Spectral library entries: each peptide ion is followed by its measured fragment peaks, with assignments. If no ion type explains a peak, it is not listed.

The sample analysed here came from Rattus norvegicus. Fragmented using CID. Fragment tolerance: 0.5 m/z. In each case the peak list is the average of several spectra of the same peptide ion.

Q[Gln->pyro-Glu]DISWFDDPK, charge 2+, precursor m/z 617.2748
244.20 19 y2
340.10 5 b3
359.30 5 y3
409.20 3 b4-H2O
427.10 11 b4
447.80 5 y7++
474.30 22 y4
475.20 4 y4 iso1
504.30 6 y8++
595.20 100 b5-H2O
760.20 22 b6
761.30 5 b6 iso1
807.30 19 y6
808.20 8 y6 iso1
875.40 5 b7
894.40 31 y7
895.40 12 y7 iso1
990.30 7 b8
Reliability: 99%

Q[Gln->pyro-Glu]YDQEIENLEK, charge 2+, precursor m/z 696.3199
276.20 9 y2
389.30 7 y3
501.80 6 y8++
503.30 41 y4
504.30 5 y4 iso1
518.20 13 b4
559.40 14 y9++
614.30 8 y5-H2O
629.20 6 b5-H2O
630.20 7 b5-NH3
632.30 100 y5
633.30 16 y5 iso1
647.20 67 b5
648.20 9 b5 iso1
743.10 8 b6-NH3
745.40 45 y6
746.40 9 y6 iso1
760.20 72 b6
761.20 13 b6 iso1
874.50 25 y7
875.40 6 y7 iso1
889.20 28 b7
890.20 5 b7 iso1
1003.20 6 b8
1116.40 32 b9
1228.30 5 b10-NH3
1245.30 26 b10
1246.40 11 b10 iso1
Reliability: 99%

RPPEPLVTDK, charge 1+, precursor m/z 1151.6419
890.50 4 b8
891.60 1 b8 iso1
898.50 19 y8
899.60 5 y8 iso1
987.50 6 b9-H2O
995.60 3 y9
1005.50 100 b9
1006.60 34 b9 iso1
1133.70 33 precursor-H2O
Reliability: 99%